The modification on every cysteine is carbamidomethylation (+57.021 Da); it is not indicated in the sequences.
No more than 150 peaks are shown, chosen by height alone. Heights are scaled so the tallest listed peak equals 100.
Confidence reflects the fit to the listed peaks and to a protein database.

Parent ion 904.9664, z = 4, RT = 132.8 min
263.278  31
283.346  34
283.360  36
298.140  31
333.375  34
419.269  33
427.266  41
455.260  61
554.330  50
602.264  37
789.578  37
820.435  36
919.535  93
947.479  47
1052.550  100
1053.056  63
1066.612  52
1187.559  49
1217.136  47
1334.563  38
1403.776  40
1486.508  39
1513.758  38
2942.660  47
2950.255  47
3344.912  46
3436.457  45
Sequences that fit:
#1 AVGNIVTGTDEQTQVVLNCDVLSHFPNLLTHPK [60%]
Neutral mass: 3615.836 Da
Ions assigned:
m/z 427.27: a5+
m/z 455.26: b5+
m/z 554.33: b6+
m/z 919.54: y8+
m/z 1052.55: y18++
m/z 1053.06: y18++ isotope
m/z 1066.61: y9+
m/z 1403.78: y12+
m/z 1513.76: b15+

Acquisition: Sample origin: Dicentrarchus labrax. Sample conditions: material: liver; time: 85 days of feeding. Proteolysis: trypsin. Acquisition instrument: Q Exactive.